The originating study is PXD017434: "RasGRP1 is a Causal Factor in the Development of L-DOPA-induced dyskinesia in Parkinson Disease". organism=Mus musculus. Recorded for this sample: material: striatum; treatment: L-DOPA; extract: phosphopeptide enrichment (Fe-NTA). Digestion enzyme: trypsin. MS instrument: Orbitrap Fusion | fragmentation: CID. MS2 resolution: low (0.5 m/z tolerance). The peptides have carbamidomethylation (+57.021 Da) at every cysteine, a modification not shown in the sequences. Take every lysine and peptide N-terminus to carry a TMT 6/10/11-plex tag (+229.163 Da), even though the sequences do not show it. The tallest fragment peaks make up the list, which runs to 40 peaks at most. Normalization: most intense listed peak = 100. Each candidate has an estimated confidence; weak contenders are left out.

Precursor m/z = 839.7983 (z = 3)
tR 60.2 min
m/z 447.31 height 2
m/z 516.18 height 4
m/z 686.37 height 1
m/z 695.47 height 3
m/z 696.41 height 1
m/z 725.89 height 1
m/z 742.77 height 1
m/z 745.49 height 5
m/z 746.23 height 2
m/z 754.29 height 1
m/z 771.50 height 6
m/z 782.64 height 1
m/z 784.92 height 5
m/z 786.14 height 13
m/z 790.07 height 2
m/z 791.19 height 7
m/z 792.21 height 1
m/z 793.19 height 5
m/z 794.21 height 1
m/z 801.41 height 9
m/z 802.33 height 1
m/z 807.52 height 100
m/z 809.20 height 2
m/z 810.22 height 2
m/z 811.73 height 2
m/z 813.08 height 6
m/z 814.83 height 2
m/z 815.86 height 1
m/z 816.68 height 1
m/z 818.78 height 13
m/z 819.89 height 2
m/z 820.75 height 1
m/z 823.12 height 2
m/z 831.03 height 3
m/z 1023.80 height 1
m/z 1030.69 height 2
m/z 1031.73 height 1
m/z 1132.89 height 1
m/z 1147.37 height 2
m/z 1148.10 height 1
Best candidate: EM(+15.99)TLDQKS(+79.97)PEKAK (60%) or EM(+15.99)T(+79.97)LDQKSPEKAK (30%)
Protein match: Microtubule-associated protein 1A (Map1a, Q9QYR6) | Residues: 1573-1585 | Organism: Mus musculus | Measured neutral mass: 2516.373 Da
Fragment matches, assuming the first:
516.18,y5++
695.47,b8-H3PO4++
807.52,parent-H3PO4+++